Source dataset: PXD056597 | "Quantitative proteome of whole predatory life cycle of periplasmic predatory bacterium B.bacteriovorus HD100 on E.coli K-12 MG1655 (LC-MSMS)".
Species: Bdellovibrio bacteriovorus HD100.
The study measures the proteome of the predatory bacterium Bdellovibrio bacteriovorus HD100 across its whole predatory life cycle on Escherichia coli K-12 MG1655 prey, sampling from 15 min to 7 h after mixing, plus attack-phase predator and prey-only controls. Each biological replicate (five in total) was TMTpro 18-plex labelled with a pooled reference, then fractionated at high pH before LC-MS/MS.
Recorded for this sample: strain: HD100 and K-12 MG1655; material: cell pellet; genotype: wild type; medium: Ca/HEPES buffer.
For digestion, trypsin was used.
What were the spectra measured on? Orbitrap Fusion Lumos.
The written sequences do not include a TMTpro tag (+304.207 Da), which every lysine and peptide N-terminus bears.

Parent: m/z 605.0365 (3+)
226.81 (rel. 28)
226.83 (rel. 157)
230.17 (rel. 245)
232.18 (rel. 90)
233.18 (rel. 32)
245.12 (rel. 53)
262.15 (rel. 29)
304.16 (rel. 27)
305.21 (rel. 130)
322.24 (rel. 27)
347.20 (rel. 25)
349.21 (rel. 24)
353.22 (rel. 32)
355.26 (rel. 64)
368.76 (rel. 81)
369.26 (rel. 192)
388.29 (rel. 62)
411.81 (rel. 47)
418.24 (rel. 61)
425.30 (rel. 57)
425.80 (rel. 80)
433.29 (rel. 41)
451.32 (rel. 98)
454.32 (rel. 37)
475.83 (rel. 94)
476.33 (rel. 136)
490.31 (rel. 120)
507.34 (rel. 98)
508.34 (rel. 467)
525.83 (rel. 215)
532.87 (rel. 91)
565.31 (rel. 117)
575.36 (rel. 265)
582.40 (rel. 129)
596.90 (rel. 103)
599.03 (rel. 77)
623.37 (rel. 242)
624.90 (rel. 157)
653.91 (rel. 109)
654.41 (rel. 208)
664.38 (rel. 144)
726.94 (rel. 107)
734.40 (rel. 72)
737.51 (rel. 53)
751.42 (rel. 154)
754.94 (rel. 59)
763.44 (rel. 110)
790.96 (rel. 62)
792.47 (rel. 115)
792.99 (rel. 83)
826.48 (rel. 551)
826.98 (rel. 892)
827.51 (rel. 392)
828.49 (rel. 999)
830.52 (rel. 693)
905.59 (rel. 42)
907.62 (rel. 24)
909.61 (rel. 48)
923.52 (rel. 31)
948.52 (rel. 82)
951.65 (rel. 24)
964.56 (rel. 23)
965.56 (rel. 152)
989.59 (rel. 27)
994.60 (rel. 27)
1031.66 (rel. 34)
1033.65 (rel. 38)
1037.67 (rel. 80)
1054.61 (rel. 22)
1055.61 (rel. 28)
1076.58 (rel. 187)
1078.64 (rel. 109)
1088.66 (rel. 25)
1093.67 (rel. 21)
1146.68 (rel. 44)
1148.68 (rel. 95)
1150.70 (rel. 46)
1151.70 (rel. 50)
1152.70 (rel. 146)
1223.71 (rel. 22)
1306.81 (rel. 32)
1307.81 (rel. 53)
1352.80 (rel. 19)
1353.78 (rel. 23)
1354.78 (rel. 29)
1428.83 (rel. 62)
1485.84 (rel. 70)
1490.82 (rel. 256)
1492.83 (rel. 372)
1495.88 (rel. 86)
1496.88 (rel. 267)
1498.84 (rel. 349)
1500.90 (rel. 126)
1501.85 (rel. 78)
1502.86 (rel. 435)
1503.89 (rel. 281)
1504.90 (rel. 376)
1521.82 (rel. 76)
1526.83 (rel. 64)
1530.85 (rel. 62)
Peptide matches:
  KQNAVVFGVSR [99%]
Mods: only the fixed ones
Chemical formula: C69[13C]14H139N19[15N]4O21
Mass error: +0.5 ppm
Intensity explained: 16%
Backbone bonds with an ion: 9 of 10
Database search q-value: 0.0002
Protein match: thioredoxin-dependent peroxiredoxin (bcp, Q6MM40)
Protein's organism: Bdellovibrio bacteriovorus
Neutral mass: 1812.088 Da
Fragment annotation: [(245.12, "y2-NH3"), (262.15, "y2"), (305.21, "intact tag"), (369.26, "b1^2"), (418.24, "y4"), (433.29, "b2^2"), (490.31, "b3^2"), (525.83, "b4^2"), (565.31, "y5"), (575.36, "b5^2"), (599.03, "precursor-H2O^3"), (624.90, "b6^2"), (664.38, "y6"), (726.94, "b8^2"), (737.51, "b1"), (763.44, "y7"), (948.52, "y9"), (1076.58, "y10")]